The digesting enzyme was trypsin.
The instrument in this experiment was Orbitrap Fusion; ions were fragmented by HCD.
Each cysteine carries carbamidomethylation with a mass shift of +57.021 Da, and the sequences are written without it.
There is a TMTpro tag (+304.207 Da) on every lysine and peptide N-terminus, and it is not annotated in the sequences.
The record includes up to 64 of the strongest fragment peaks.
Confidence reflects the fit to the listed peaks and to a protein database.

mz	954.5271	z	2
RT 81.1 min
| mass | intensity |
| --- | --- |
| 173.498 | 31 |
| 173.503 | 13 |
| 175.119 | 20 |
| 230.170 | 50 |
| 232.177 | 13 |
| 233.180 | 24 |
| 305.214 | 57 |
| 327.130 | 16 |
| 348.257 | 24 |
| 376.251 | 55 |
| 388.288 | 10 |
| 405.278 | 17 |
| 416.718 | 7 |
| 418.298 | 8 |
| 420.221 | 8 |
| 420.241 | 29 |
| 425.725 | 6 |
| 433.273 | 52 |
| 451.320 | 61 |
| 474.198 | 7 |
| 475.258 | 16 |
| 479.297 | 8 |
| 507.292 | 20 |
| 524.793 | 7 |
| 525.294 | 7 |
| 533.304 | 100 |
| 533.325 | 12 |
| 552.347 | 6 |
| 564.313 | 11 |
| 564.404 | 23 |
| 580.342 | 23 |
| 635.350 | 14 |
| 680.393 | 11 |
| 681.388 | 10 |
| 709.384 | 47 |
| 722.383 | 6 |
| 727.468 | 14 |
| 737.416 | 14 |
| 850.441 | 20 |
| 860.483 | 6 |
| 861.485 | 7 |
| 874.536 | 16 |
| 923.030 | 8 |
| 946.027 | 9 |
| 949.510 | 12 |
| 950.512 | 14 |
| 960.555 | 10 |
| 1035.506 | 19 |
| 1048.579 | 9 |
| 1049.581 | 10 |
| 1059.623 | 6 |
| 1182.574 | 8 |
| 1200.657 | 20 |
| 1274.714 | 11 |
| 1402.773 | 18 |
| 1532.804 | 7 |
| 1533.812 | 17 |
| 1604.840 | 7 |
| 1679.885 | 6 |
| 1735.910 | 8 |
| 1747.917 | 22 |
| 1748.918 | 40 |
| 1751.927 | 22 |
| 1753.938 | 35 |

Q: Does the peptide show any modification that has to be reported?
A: No, none to report.

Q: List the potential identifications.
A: AMGASQVVVIDLSASR (high, 99%)

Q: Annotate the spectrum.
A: 175.119 y1; 420.221 y4; 533.304 y5; 860.483 y8; 1532.804 y15; 376.251 b1; 507.292 b2; 564.313 b3; 635.350 b4; 722.383 b5; 850.441 b6; 949.510 b7; 1048.579 b8; 348.257 a1; 479.297 a2; 305.214 tag ion; 861.485 y8 isotope; 950.512 b7 isotope; 1049.581 b8 isotope

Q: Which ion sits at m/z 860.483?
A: The peak at m/z 860.483 is y8: the last 8 residues (VIDLSASR), charge 1+.

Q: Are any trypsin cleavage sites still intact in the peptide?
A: No.